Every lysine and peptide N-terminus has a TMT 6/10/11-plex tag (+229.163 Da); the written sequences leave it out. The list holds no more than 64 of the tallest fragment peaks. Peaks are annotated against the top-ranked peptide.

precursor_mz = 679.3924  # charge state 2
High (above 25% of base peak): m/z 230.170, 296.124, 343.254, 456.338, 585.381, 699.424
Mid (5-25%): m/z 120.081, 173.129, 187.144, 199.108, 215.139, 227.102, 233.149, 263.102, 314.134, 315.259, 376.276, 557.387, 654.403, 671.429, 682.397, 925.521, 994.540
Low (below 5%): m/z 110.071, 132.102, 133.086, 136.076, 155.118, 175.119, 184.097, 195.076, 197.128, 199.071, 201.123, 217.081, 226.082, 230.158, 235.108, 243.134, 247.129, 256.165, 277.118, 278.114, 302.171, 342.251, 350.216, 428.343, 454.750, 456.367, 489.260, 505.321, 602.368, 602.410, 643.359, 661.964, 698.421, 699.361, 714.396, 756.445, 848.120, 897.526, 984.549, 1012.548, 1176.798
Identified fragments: y1 +L at 132.102, y2 +T at 233.149, b1 +I at 343.254, b2 +I at 456.338, b3 +E at 585.381, b4 +N at 699.424, b6 +PE at 925.521, b7 +S at 1012.548, y2-H2O at 215.139, b4-NH3 at 682.397, b7-H2O at 994.540, a1 at 315.259, a2 at 428.343, a3 at 557.387, a4 at 671.429, a6 at 897.526, a7 at 984.549, SL-CO internal at 173.129, ES-H2O internal at 199.071, PE-CO internal at 199.108, SL internal at 201.123, ES internal at 217.081, PE internal at 227.102, IE internal at 243.134, PES-H2O internal at 296.124, SLT internal at 302.171, PES internal at 314.134, whole tag at 230.170
Top hit: IIENPESLTL [99%]
PTMs: only the fixed ones; Formula: C58[13C]4H105N12[15N]O20; Calculated monoisotopic mass: 1356.7703 Da; Precursor error: -0.1 ppm; Explained intensity: 79%; Species: Pisum sativum; Precursor neutral mass: 1356.770 Da

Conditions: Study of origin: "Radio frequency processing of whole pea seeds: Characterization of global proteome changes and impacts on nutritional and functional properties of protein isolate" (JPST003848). Origin (species): Lathyrus oleraceus subsp. oleraceus. Protease: trypsin. Fragmentation: HCD; instrument: Q Exactive.